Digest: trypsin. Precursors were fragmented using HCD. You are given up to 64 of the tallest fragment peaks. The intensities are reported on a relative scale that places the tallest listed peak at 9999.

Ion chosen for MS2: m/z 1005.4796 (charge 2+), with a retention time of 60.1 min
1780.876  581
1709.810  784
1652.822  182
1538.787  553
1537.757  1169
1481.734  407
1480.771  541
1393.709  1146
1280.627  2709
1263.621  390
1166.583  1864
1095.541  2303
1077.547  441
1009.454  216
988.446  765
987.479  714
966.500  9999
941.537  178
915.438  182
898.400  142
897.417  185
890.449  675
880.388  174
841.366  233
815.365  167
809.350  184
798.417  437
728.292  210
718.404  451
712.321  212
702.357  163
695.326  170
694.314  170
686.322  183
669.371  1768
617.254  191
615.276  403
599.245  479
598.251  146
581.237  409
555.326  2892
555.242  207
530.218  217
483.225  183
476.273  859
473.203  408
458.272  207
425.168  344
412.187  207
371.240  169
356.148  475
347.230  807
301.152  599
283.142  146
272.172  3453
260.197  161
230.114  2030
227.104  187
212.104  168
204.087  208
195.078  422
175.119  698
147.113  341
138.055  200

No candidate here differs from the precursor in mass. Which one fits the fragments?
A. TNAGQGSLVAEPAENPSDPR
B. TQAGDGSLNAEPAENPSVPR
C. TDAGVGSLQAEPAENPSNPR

It's B: TQAGDGSLNAEPAENPSVPR. Matched b and y ions by option: 3 for A, 19 for B and 2 for C.

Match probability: 0.99
Matched peaks: 175.119 y1, 212.104 b2-H2O, 227.104 int EP, 230.114 b2, 272.172 y2, 283.142 b3-H2O, 301.152 b3, 371.240 y3, 458.272 y4, 473.203 b5, 530.218 b6, 555.326 y5, 599.245 b7-H2O, 617.254 b7, 669.371 y6, 712.321 b8-H2O, 798.417 y7, 897.417 b10-H2O, 898.400 b10-NH3, 966.500 y9, 1095.541 y10, 1166.583 y11, 1280.627 y12, 1393.709 y13, 1537.757 y15, 1709.810 y17